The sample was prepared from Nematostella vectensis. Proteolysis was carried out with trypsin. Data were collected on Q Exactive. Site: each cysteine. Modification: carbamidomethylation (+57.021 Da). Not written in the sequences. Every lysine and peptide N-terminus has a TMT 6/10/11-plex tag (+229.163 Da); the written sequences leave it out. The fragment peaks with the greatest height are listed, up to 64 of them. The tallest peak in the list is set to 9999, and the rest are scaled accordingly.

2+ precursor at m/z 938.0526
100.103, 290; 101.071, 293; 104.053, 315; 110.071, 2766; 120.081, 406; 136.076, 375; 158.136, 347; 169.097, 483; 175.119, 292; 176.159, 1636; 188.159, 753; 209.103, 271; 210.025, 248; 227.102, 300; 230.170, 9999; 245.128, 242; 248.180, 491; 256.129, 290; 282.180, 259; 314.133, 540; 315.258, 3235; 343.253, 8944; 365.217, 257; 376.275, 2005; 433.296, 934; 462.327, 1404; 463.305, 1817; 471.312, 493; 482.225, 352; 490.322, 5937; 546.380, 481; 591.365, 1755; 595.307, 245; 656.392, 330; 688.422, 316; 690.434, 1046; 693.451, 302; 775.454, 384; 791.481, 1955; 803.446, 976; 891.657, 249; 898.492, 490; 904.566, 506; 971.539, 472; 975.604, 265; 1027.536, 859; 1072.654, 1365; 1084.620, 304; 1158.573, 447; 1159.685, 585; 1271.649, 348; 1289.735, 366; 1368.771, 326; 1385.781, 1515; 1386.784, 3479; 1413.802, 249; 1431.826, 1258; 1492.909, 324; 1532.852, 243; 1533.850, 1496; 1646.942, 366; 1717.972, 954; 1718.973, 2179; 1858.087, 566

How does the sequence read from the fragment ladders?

Given a precursor m/z of 938.0526 and a charge of 2+, the neutral mass equals 1874.091 Da.

Stepping through the y ions from the C-terminus, beginning from water plus a proton (19.018):
y1 376.275: +357.257 = K(+229.16)
y2 463.305: +87.030 = S
y3 591.365: +128.060 = Q
y4 690.434: +99.069 = V
y5 791.481: +101.047 = T
y6 904.566: +113.085 = L/I
y7 975.604: +71.038 = A
y8 1072.654: +97.050 = P
y9 1159.685: +87.031 = S
y11 1385.781: +226.096 = a mass that would fit E + P
y12 1532.852: +147.071 = F
Remaining mass between the last y ion and MH+: 342.25 = L/I with the terminal +229.16

Start at 1.007 (a proton) and follow the b series from the N-terminus:
b1 343.253: +342.246 = L/I with the terminal +229.16
b2 490.322: +147.069 = F
b ion 803.446: +313.124 = an unread stretch
b ion 971.539: +168.093 = a mass that would fit A + P
b ion 1084.620: +113.081 = L/I

These singly charged ions give only part of the sequence: LF[gap 226.096]SPALTVQSK. I and L are not distinguished.

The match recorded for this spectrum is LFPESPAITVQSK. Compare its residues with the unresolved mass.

- PE: calculated 226.095, observed 226.096
The whole peptide comes to 1874.092 Da, against 1874.091 measured.

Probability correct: 0.99
Annotation:
376.28  y1
463.31  y2
591.37  y3
690.43  y4
791.48  y5
904.57  y6
975.60  y7
1072.65  y8
1159.69  y9
1385.78  y11
1532.85  y12
343.25  b1
490.32  b2
803.45  b5
971.54  b7
1084.62  b8
315.26  a1
462.33  a2
775.45  a5
169.10  int PA
227.10  int PE
245.13  int FP
256.13  int SPA
282.18  int PAI
314.13  int PES
482.23  int PESPA
595.31  int PESPAI
101.07  immonium Q
120.08  immonium F
230.17  whole tag